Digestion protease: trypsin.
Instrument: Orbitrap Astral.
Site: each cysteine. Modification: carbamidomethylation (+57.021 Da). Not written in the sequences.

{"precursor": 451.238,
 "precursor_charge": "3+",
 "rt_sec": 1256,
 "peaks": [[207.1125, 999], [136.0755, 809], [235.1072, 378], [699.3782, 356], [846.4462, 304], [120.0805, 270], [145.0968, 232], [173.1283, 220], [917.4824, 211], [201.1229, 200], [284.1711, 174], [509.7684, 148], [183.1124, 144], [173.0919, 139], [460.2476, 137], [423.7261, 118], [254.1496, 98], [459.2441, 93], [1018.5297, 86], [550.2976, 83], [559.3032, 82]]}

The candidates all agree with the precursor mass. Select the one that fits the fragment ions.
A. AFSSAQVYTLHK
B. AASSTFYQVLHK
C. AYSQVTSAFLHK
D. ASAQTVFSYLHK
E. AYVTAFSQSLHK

E
The matched b and y ions number 1 for A, 1 for B, 3 for C, 1 for D and 10 for E.

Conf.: 0.99
What each peak is: imm F 120.08; imm Y 136.08; int. TA-28 145.10; int. TA 173.09; int. VT-28 173.13; int. VT-18 183.11; int. VT 201.12; a2 207.11; b2 235.11; y2 284.17; y7^2 423.73; y8^2 459.24; y9^2 509.77; y10-18^2 550.30; y10^2 559.30; y6 699.38; y7 846.45; y8 917.48; y9 1018.53